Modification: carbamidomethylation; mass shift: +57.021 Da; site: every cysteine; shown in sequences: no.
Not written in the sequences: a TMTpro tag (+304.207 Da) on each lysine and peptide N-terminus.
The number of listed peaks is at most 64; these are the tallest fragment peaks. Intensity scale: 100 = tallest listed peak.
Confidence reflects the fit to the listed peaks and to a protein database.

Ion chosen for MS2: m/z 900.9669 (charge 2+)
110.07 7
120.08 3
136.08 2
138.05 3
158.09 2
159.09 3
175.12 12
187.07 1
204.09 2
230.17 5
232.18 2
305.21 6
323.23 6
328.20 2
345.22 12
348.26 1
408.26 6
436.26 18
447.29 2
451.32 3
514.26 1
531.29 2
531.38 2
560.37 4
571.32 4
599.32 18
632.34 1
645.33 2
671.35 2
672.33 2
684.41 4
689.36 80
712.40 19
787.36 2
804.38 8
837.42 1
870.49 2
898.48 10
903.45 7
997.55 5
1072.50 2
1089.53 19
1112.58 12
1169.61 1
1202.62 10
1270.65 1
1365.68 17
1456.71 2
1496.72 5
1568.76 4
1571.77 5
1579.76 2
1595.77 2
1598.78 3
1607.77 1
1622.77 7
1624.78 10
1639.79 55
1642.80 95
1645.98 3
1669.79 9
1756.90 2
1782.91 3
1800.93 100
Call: MYIWVDGTGEGLR
Confidence in the match: 99%
Next best: nothing close
PTMs: only the fixed ones; Formula: C75[13C]7H126N18[15N]2O23S; Theoretical neutral mass: 1799.9201 Da; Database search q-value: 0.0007; Precursor neutral mass: 1799.919 Da
Peaks accounted for: y1 = 175.12 | y3 = 345.22 | y5 = 531.29 | y6 = 632.34 | y7 = 689.36 | y8 = 804.38 | y9 = 903.45 | y10 = 1089.53 | y11 = 1202.62 | y12 = 1365.68 | b1 = 436.26 | b2 = 599.32 | b3 = 712.40 | b4 = 898.48 | b5 = 997.55 | b6 = 1112.58 | b7 = 1169.61 | b8 = 1270.65 | b10 = 1456.71 | y1-NH3 = 158.09 | y3-NH3 = 328.20 | y5-NH3 = 514.26 | y7-H2O = 671.35 | y7-NH3 = 672.33 | y8-NH3 = 787.36 | y10-NH3 = 1072.50 | a1 = 408.26 | a2 = 571.32 | a3 = 684.41 | a4 = 870.49 | p = 1800.93 | GE internal = 187.07 | imm Y = 136.08 | imm W = 159.09 | cleaved tag = 305.21

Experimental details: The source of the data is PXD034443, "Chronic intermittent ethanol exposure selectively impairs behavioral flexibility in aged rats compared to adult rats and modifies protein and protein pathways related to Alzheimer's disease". In terms of species, the sample is from Rattus norvegicus. Recorded for this sample: material: hippocampus; time: aged (70 weeks old at start); tmt mix: ethanol gavage and water gavage rats; fraction: 8. Peptides were generated by digestion with trypsin. Mass spectrometer: Q Exactive HF.